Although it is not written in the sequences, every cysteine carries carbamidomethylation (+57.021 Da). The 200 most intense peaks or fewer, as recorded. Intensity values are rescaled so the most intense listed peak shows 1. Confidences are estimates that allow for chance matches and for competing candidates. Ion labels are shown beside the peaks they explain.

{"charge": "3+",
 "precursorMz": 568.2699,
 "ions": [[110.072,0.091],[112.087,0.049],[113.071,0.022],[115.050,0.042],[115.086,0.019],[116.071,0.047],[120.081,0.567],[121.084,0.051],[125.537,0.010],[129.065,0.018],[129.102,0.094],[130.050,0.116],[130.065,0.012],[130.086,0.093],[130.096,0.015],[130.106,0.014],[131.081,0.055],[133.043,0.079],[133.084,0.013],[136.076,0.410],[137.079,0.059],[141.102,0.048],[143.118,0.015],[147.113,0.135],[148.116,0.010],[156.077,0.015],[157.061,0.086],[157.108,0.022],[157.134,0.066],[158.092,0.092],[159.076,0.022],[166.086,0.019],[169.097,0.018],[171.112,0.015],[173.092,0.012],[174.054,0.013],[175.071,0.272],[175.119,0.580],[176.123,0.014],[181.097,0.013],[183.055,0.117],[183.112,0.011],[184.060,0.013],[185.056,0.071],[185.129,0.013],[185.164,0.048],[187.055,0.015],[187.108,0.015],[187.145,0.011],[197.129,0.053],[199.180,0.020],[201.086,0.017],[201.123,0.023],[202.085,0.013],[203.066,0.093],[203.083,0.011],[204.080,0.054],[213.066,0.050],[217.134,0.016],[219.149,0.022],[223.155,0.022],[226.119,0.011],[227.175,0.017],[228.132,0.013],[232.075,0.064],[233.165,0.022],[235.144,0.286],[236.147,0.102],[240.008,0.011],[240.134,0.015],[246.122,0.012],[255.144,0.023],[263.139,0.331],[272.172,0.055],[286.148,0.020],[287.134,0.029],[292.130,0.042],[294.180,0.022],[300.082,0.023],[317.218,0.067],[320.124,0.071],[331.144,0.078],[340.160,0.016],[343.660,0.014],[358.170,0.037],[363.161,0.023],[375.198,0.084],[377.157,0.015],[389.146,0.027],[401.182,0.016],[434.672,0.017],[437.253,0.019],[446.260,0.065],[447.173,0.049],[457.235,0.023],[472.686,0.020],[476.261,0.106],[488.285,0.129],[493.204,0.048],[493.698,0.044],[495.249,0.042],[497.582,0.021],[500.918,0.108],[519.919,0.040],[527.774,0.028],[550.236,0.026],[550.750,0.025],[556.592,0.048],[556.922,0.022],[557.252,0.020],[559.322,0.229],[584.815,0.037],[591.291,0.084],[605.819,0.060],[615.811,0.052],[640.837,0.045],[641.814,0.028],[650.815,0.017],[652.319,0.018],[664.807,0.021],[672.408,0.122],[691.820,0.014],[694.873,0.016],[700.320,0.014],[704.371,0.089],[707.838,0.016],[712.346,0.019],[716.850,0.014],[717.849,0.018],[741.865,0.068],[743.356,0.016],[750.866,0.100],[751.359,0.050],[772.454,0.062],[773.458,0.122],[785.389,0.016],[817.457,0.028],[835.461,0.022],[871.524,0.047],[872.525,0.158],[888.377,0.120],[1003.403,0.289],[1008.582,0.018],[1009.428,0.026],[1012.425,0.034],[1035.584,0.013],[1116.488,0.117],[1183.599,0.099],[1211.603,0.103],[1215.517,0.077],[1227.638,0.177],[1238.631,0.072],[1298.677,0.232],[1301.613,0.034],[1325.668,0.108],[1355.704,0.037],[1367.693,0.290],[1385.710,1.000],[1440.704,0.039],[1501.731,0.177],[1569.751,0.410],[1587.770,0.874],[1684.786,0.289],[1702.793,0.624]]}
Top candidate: no peptide assigned
Observed mass: 1701.788 Da

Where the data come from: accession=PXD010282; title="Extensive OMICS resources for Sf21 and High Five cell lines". Species listed for the study: Spodoptera frugiperda and Trichoplusia ni. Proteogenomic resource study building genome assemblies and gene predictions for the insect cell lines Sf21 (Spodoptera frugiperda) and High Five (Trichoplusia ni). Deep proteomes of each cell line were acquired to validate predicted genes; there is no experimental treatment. The sample: strain: Sf21; material: cells; extract: tryptic peptides, high pH reversed-phase prefractionated; method: MaxQuant Andromeda peak list, HCD FTMS. Proteins were cut into peptides with trypsin. The peak lists were processed by MaxQuant, which moves fragments of known charge to their 1+ m/z.